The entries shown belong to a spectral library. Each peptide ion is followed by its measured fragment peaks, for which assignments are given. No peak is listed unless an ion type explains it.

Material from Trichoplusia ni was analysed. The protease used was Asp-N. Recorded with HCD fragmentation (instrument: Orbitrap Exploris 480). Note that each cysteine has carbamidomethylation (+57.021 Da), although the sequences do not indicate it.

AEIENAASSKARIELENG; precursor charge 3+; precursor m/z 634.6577
1) 1459.754 | 47 <y14>
2) 1345.704 | 50 <y13>
3) 1274.670 | 170 <y12>
4) 1257.651 | 77 <y12-NH3>
5) 1203.633 | 293 <y11>
6) 1186.613 | 112 <y11-NH3>
7) 1116.604 | 176 <y10>
8) 1099.581 | 78 <y10-NH3>
9) 1029.564 | 77 <y9>
10) 1012.533 | 35 <y9-NH3>
11) 915.970 | 38 <y17^2+>
12) 906.960 | 40 <y17-H2O^2+>
13) 901.474 | 158 <y8>
14) 884.453 | 42 <y8-NH3>
15) 856.946 | 51 <b16^2+>
16) 851.443 | 382 <y16^2+>
17) 842.934 | 180 <y16-NH3^2+>
18) 842.438 | 40 <y16-H2O^2+>
19) 830.438 | 59 <y7>
20) 812.424 | 56 <y7-H2O>
21) 794.901 | 340 <y15^2+>
22) 786.391 | 204 <y15-NH3^2+>
23) 785.896 | 61 <y15-H2O^2+>
24) 730.882 | 132 <y14^2+ 13C>
25) 730.384 | 114 <y14^2+>
26) 721.868 | 119 <y14-NH3^2+>
27) 673.858 | 62 <y13^2+ 13C>
28) 673.360 | 49 <y13^2+>
29) 664.845 | 43 <y13-NH3^2+>
30) 443.213 | 31 <b4>
31) 428.215 | 54 <IENA internal>
32) 386.168 | 54 <ENAA internal>
33) 357.177 | 148 <IEN internal>
34) 319.126 | 35 <y3>
35) 315.131 | 118 <ENA internal>
36) 314.171 | 85 <b3>
37) 301.115 | 40 <y3-H2O>
38) 297.120 | 78 <ENA-H2O internal>
39) 286.176 | 39 <a3>
40) 257.125 | 46 <NAA internal>
41) 244.093 | 117 <EN internal>
42) 243.134 | 226 <EI internal>
43) 226.083 | 78 <EN-H2O internal>
44) 225.123 | 39 <EI-H2O internal>
45) 215.139 | 279 <EI-CO internal>
46) 201.087 | 962 <b2>
47) 190.082 | 217 <y2>
48) 186.088 | 103 <NA internal>
49) 173.092 | 999 <a2>
50) 173.056 | 248 <y2-NH3>
51) 172.072 | 32 <y2-H2O>
52) 158.093 | 49 <NA-CO internal>
Estimated probability: 99%

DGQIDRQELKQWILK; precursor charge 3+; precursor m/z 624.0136
1) 1055.516 | 134 <b9>
2) 942.432 | 122 <b8>
3) 805.919 | 47 <b13^2+>
4) 785.961 | 161 <y12^2+ 13C>
5) 785.462 | 140 <y12^2+>
6) 728.926 | 46 <y11^2+>
7) 687.422 | 63 <y5>
8) 647.336 | 48 <b11-H2O^2+>
9) 585.674 | 70 <y14^3+>
10) 471.719 | 48 <b8^2+>
11) 301.115 | 104 <b3>
12) 260.198 | 154 <y2>
13) 173.056 | 77 <b2>
14) 159.092 | 112 <imm W>
15) 147.113 | 321 <y1>
16) 145.061 | 56 <a2>
17) 130.087 | 148 <y1-NH3>
18) 129.102 | 999 <y1-H2O>
Estimated probability: 99%

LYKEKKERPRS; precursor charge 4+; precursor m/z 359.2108
1) 755.416 | 24 <y6-NH3>
2) 627.323 | 21 <y5-NH3>
3) 579.342 | 508 <y9^2+>
4) 570.830 | 73 <y9-NH3^2+>
5) 570.336 | 18 <y9-H2O^2+>
6) 515.294 | 999 <y8^2+>
7) 506.784 | 113 <y8-NH3^2+>
8) 506.288 | 95 <y8-H2O^2+>
9) 450.772 | 227 <y7^2+>
10) 440.918 | 826 <y10^3+>
11) 421.208 | 30 <YKE internal>
12) 386.725 | 96 <y6^2+>
13) 386.563 | 235 <y9^3+>
14) 378.212 | 14 <y6-NH3^2+>
15) 322.678 | 30 <y5^2+>
16) 292.166 | 38 <YK internal>
17) 258.157 | 25 <y4^2+>
18) 249.160 | 57 <a2>
19) 136.076 | 672 <imm Y>
Estimated probability: 99%